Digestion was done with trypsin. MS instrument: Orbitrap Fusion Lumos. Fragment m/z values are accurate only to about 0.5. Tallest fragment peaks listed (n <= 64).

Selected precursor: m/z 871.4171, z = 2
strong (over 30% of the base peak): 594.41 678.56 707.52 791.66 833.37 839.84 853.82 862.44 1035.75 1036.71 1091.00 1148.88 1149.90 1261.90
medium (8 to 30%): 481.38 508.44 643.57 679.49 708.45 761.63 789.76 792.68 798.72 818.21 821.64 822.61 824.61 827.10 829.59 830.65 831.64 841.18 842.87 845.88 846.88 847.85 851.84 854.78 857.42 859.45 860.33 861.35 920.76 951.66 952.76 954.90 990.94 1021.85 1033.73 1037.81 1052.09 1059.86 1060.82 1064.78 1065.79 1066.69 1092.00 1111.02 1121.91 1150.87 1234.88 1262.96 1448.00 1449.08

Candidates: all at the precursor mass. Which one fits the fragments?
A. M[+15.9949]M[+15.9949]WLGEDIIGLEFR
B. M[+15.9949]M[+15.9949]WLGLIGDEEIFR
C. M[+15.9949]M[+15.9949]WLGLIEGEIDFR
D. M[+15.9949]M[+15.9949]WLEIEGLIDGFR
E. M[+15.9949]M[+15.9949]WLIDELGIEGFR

Answer: E, M[+15.9949]M[+15.9949]WLIDELGIEGFR.

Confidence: 99%
Peak identities: 1035.75: y9, 1036.71: y9 isotope, 1148.88: y10, 1149.90: y10 isotope, 678.56: y6, 862.44: precursor-H2O^2+, 1261.90: y11, 594.41: b4, 707.52: b5, 791.66: y7, 679.49: y6 isotope, 1448.00: y12, 1234.88: b10, 920.76: y8, 1064.78: b8, 508.44: y4, 1449.08: y12 isotope, 822.61: b6, 1262.96: y11 isotope, 792.68: y7 isotope, 1065.79: b8 isotope, 481.38: b3, 708.45: b5 isotope, 951.66: b7